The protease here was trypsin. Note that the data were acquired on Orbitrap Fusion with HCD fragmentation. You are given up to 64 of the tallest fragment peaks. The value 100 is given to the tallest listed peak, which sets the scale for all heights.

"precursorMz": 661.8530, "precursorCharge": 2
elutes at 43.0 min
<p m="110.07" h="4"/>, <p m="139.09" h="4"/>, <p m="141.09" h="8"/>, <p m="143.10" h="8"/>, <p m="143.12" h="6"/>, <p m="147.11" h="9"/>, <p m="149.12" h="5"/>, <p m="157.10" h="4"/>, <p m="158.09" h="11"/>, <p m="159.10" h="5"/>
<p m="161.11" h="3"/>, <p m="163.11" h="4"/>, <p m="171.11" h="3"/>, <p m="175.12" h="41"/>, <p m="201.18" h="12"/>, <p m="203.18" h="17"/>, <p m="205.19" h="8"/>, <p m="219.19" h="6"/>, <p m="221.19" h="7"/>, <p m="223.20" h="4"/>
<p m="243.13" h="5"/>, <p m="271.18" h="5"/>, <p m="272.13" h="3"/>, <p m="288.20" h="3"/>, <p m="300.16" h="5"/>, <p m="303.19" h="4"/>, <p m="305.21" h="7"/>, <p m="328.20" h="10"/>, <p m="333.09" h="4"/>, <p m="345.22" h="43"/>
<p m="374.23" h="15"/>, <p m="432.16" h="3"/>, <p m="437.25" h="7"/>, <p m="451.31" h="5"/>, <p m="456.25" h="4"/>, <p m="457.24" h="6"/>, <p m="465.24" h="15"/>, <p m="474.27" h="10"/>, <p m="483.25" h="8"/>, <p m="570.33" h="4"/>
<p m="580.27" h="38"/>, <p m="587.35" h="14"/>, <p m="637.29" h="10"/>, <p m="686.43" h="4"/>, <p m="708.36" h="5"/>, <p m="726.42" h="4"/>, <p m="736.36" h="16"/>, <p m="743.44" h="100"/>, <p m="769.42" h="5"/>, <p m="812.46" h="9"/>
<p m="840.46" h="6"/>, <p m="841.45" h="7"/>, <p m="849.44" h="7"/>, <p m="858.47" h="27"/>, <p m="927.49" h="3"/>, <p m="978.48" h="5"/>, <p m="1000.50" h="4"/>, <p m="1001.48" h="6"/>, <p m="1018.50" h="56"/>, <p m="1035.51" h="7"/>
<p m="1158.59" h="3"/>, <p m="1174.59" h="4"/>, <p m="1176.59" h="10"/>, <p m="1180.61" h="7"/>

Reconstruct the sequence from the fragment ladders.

Precursor at m/z 661.8530 and 2+, hence neutral mass 1321.691 Da.

y ions in order from the C-terminus, measured from water plus a proton (19.018):
y1 175.12: +156.10 = R
y2 288.20: +113.08 = L/I
y3 345.22: +57.02 = G
y4 474.27: +129.05 = E
y5 587.35: +113.08 = L/I
y6 686.43: +99.08 = V
y7 743.44: +57.01 = G
y8 858.47: +115.03 = tentatively D
Intact peptide (MH+) less the final y ion: 464.23 = C(+57.02) with the terminal +304.21

b ladder, starting at 1.007 for a proton, read from the N-terminus:
b1 465.24: +464.23 = C(+57.02) with the terminal +304.21
b2 580.27: +115.03 = tentatively D
b3 637.29: +57.02 = G
b4 736.36: +99.07 = V
b5 849.44: +113.08 = L/I
b6 978.48: +129.04 = E
b7 1035.51: +57.03 = G
Subtract the last b ion from the whole peptide (MH+, less water): 269.18 = maybe L/I + R; order not shown

Partial sequence: (+304.21)-C(+57.02)(115.03 Da)GVLEGLR. Read L as L or I.

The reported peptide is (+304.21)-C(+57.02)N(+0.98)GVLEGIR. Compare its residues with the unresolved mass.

115.03 Da is N(+0.98), whose residues add up to 115.027.
Peptide mass: 1321.697 Da (calculated).

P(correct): 99%
Marked peaks:
143.12	internal GI-CO
157.10	internal GV
158.09	y(1)-NH3
171.11	internal GI
175.12	y(1)
243.13	internal LE
271.18	y(2)-NH3
272.13	internal N(+0.98)GV
288.20	y(2)
300.16	internal LEG
328.20	y(3)-NH3
345.22	y(3)
437.25	a(1)
456.25	y(4)-H2O
457.24	y(4)-NH3
465.24	b(1)
474.27	y(4)
570.33	y(5)-NH3
580.27	b(2)
587.35	y(5)
637.29	b(3)
686.43	y(6)
708.36	a(4)
726.42	y(7)-NH3
736.36	b(4)
743.44	y(7)
840.46	y(8)-H2O
841.45	y(8)-NH3
849.44	b(5)
858.47	y(8)
978.48	b(6)
1018.50	b(7)-NH3
1035.51	b(7)